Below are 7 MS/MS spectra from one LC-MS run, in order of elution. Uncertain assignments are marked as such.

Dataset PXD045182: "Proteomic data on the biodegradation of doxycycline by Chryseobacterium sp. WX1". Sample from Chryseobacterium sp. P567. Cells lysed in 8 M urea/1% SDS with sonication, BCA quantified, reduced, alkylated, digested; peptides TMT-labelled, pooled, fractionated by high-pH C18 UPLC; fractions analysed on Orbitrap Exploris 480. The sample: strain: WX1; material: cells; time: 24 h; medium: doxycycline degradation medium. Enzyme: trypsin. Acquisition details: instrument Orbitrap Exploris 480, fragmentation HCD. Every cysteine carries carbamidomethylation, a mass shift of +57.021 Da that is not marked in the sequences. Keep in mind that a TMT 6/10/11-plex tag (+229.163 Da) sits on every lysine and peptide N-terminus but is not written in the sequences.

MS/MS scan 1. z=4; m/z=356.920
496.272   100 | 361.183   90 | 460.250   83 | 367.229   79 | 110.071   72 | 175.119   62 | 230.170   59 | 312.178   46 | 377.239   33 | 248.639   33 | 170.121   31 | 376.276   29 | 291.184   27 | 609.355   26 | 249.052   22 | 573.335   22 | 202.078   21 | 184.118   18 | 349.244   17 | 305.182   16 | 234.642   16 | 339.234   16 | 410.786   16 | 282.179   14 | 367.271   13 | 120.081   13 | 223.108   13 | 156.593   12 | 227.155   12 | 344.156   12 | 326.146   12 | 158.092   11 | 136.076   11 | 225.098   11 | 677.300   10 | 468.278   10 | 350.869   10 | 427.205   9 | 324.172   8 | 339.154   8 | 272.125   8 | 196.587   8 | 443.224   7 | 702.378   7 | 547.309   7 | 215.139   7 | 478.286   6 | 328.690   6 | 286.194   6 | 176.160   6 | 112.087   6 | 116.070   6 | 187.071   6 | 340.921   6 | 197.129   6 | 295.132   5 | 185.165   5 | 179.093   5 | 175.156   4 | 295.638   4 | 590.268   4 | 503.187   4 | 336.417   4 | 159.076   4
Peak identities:
- y1 +R, 175.119
- y2 +H, 312.178
- y2 2+, 156.593
- y3 +D, 427.205
- y4 +Y, 590.268
- y4 2+, 295.638
- y5 +S, 677.300
- y5 2+, 339.154
- y6 3+ +H, 272.125
- b1 +F, 377.239
- y1-NH3, 158.092
- b3-CH4SO, 547.309
- a1, 349.244
- p-CH4SO 4+, 340.921
- HSYD internal, 503.187
- immonium H, 110.071
- immonium R-NH3, 112.087
- immonium F, 120.081
- immonium Y, 136.076
- intact tag, 230.170
ID: FM(ox)SHSYDHR
Posterior probability: 0.95
Alternatives: none in contention
Explained intensity: 32% | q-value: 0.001 | Neutral mass: 1423.651 Da

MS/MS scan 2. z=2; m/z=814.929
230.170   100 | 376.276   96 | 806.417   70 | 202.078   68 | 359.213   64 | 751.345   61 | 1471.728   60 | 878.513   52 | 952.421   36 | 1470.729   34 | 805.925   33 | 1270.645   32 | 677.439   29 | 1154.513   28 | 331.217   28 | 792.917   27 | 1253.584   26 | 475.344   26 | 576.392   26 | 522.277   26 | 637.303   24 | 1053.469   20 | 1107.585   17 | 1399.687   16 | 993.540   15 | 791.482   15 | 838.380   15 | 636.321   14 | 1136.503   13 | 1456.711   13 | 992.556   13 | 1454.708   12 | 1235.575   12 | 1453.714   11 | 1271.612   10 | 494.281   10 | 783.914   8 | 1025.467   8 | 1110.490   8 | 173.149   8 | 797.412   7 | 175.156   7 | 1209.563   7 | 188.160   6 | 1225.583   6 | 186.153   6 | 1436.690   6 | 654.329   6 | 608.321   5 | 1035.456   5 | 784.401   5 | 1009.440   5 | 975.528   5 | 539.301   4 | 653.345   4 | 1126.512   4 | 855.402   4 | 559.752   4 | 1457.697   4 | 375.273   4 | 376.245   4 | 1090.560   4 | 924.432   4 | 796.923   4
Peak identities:
- y1 +K, 376.276
- y2 +V, 475.344
- y3 +T, 576.392
- y4 +T, 677.439
- y5 +N, 791.482
- y6 +S, 878.513
- y7 +N(deam), 993.540
- y8 +N, 1107.585
- y9 +Y, 1270.645
- b1 +E, 359.213
- b2 +Y, 522.277
- b3 +N, 636.321
- b4 +N(deam), 751.345
- b5 +S, 838.380
- b6 +N, 952.421
- b7 +T, 1053.469
- b8 +T, 1154.513
- b9 +V, 1253.584
- y7-H2O, 975.528
- y8-NH3, 1090.560
- b7-H2O, 1035.456
- b8-H2O, 1136.503
- b9-H2O, 1235.575
- a1, 331.217
- a2, 494.281
- a3, 608.321
- a6, 924.432
- a7, 1025.467
- a9, 1225.583
- p-H2O 2+, 805.925
- p-NH3 2+, 806.417
- intact tag, 230.170
ID: EYNN(deam)SNTTVK
Posterior probability: 0.75
Alternatives: EYN(deam)NSNTTVK, 0.20
Neutral mass: 1627.843 Da

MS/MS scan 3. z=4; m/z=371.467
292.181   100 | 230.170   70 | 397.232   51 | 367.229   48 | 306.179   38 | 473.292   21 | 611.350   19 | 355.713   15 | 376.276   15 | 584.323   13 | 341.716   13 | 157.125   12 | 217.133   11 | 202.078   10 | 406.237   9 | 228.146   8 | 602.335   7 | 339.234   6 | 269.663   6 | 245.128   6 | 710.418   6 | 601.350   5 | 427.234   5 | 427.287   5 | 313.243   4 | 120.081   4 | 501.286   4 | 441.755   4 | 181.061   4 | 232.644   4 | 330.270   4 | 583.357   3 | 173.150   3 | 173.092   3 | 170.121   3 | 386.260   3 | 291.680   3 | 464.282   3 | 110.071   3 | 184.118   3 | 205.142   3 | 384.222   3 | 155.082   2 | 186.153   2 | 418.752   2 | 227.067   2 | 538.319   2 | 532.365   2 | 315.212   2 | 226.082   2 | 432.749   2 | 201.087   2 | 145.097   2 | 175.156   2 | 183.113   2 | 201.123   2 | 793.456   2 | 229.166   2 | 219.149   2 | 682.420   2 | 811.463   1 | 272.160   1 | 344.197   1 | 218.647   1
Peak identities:
- y1 +K, 376.276
- y3 +E(-h2o)N, 601.350
- b1 +H, 367.229
- b1 2+, 184.118
- b2 +P, 464.282
- b2 2+, 232.644
- b3 +F, 611.350
- b3 2+, 306.179
- b4 +V, 710.418
- b4 2+, 355.713
- b5 +T, 811.463
- b5 2+, 406.237
- b6 2+ +A, 441.755
- y2-NH3, 473.292
- y3-NH3, 584.323
- y7-H2O 2+, 501.286
- b5-H2O, 793.456
- b5-H2O 2+, 397.232
- b6-H2O 2+, 432.749
- a1, 339.234
- a3, 583.357
- a4, 682.420
- TA-CO internal, 145.097
- TA-H2O internal, 155.082
- TA internal, 173.092
- VT-H2O internal, 183.113
- VT internal, 201.123
- PF-CO internal, 217.133
- E(-h2o)N internal, 226.082
- PF internal, 245.128
- VTA internal, 272.160
- PFV internal, 344.197
- immonium H, 110.071
- immonium F, 120.081
- intact tag, 230.170
ID: HPFVTAE(-h2o)NK
Posterior probability: 0.55
Alternatives: HPFVT(-h2o)AENK, 0.30
From protein: Fumarate hydratase class II (fumC, A0A411DP64) | Neutral mass: 1481.839 Da

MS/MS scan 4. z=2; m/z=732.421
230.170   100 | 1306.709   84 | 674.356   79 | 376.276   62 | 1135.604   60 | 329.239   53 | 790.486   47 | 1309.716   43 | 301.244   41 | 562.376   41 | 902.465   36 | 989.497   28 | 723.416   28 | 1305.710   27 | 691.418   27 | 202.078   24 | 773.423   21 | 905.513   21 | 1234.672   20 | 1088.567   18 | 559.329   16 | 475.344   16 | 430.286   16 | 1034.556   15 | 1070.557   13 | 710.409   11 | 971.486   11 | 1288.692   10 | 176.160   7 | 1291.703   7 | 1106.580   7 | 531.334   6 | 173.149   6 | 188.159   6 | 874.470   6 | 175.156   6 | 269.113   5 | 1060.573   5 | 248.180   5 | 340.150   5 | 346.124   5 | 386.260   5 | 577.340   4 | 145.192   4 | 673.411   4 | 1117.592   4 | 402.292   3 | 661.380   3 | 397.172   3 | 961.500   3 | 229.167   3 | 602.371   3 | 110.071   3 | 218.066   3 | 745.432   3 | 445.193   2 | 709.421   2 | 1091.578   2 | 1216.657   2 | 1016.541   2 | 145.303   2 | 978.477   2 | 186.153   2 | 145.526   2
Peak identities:
- y1 +K, 376.276
- y2 +V, 475.344
- y3 +S, 562.376
- y4 +E, 691.418
- y5 +V, 790.486
- y6 +D, 905.513
- y7 +E, 1034.556
- y8 +T, 1135.604
- b1 +V, 329.239
- b2 +T, 430.286
- b3 +E, 559.329
- b4 +D, 674.356
- b5 +V, 773.423
- b6 +E, 902.465
- b7 +S, 989.497
- b8 +V, 1088.567
- y4-H2O, 673.411
- y7-H2O, 1016.541
- y8-H2O, 1117.592
- b7-H2O, 971.486
- b8-H2O, 1070.557
- a1, 301.244
- a2, 402.292
- a3, 531.334
- a5, 745.432
- a6, 874.470
- a7, 961.500
- a8, 1060.573
- p-H2O 2+, 723.416
- TED internal, 346.124
- TEDV internal, 445.193
- intact tag, 230.170
ID: VTEDVESVK
Posterior probability: 0.99
Alternatives: none in contention
Explained intensity: 71% | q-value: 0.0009 | Neutral mass: 1462.827 Da

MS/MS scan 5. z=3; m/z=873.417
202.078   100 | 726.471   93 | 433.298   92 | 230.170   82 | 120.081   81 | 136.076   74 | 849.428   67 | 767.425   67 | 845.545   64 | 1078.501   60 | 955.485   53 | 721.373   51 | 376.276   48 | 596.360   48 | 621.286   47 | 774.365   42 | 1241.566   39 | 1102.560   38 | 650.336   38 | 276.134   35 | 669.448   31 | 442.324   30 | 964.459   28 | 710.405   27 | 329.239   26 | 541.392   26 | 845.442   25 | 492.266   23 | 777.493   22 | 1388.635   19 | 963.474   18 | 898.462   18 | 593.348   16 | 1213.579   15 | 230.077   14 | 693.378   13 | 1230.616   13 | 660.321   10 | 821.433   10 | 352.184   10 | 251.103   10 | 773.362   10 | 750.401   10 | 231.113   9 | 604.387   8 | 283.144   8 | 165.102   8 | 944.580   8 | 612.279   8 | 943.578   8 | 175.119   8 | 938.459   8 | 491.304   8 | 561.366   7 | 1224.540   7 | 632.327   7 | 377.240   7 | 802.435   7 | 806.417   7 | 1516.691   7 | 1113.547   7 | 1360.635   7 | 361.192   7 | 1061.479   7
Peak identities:
- y1 +K, 376.276
- y2 +G, 433.298
- y3 +Y, 596.360
- y4 +N, 710.405
- y5 +G, 767.425
- y6 +M, 898.462
- y7 +G, 955.485
- y8 +F, 1102.560
- y9 +Q, 1230.616
- b1 +F, 377.240
- b2 +D, 492.266
- b4 +GT, 650.336
- b5 +A, 721.373
- b6 +Q, 849.428
- b7 +N(deam), 964.459
- b8 +N, 1078.501
- b9 +Y, 1241.566
- b10 +F, 1388.635
- b11 +Q, 1516.691
- y4-NH3, 693.378
- y5-NH3, 750.401
- y7-NH3, 938.459
- y9-NH3, 1213.579
- b4-H2O, 632.327
- b8-NH3, 1061.479
- b9-NH3, 1224.540
- a6, 821.433
- a10, 1360.635
- N(deam)N internal, 230.077
- FQ internal, 276.134
- immonium F, 120.081
- immonium Y, 136.076
- intact tag, 230.170
ID: FDGTAQN(deam)NYFQFGMGNYGK
Posterior probability: 0.60
Alternatives: FDGTAQNN(deam)YFQFGMGNYGK, 0.35
Neutral mass: 2617.229 Da

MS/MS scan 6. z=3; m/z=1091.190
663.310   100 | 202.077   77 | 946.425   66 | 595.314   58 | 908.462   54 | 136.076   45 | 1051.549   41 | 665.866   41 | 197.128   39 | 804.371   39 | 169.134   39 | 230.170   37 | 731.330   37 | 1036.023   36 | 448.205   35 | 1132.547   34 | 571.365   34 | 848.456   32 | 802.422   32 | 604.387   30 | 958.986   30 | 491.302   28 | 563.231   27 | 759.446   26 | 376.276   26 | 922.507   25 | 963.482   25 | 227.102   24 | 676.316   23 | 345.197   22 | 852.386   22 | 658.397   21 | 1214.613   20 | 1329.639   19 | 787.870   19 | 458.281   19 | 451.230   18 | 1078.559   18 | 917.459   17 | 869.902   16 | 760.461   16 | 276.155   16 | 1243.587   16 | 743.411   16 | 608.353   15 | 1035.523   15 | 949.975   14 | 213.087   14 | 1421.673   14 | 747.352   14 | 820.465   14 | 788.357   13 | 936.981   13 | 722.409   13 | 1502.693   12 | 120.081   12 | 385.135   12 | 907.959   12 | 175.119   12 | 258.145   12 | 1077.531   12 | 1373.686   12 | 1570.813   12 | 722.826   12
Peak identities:
- y1 +R, 175.119
- y3 +FE, 451.230
- y5 +PD, 663.310
- y8 +PAD, 946.425
- y12, 1421.673
- b4, 595.314
- b7 +PGV, 848.456
- b8 +N(deam), 963.482
- b10 +GG, 1077.531
- b14 2+, 731.330
- b15 2+ +L, 787.870
- a7, 820.465
- PN(deam)GD internal, 385.135
- immonium F, 120.081
- immonium Y, 136.076
- intact tag, 230.170
ID: GHGNPGVN(deam)GGPN(deam)GDLYITFNIPADPDFER
Posterior probability: 0.90
Alternatives: none in contention
Explained intensity: 31% | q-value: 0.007 | From protein: J domain-containing protein (EU348_04165, A0A411DJ72) | Neutral mass: 3270.548 Da

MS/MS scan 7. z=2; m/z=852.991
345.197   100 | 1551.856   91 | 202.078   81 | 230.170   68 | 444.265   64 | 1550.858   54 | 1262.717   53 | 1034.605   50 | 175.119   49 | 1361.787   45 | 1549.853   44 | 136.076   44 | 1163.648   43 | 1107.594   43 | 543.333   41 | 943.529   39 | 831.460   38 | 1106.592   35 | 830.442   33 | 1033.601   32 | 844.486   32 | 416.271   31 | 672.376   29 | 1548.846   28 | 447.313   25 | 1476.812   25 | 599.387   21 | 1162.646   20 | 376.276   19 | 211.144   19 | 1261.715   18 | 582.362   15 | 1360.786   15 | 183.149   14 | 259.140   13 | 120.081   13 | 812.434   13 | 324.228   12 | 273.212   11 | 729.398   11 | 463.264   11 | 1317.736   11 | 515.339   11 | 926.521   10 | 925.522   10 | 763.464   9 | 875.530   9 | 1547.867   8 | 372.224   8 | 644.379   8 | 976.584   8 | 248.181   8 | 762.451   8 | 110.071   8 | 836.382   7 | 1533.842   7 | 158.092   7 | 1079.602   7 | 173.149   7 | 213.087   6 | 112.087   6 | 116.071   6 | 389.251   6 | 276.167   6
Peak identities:
- y1 +R, 175.119
- y2 +T, 276.167
- y3 +L, 389.251
- y5 +PL, 599.387
- y6 +Y, 762.451
- y7 +L, 875.530
- y8 +T, 976.584
- y9 +G, 1033.601
- y10 +E, 1162.646
- y11 +V, 1261.715
- y12 +V, 1360.786
- b1 +D, 345.197
- b2 +V, 444.265
- b3 +V, 543.333
- b4 +E, 672.376
- b5 +G, 729.398
- b6 +T, 830.442
- b7 +L, 943.529
- b8 +Y, 1106.592
- y1-NH3, 158.092
- y2-NH3, 259.140
- y3-NH3, 372.224
- y5-NH3, 582.362
- b6-H2O, 812.434
- b7-H2O, 925.522
- a2, 416.271
- a3, 515.339
- a4, 644.379
- PL-CO internal, 183.149
- PL internal, 211.144
- PLL internal, 324.228
- immonium R-NH3, 112.087
- immonium Y, 136.076
- intact tag, 230.170
- b7-H2O 13C, 926.521
- b8 13C, 1107.594
ID: DVVEGTLYPLLTR
Posterior probability: 0.99
Alternatives: none in contention
Explained intensity: 54% | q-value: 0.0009 | Neutral mass: 1703.967 Da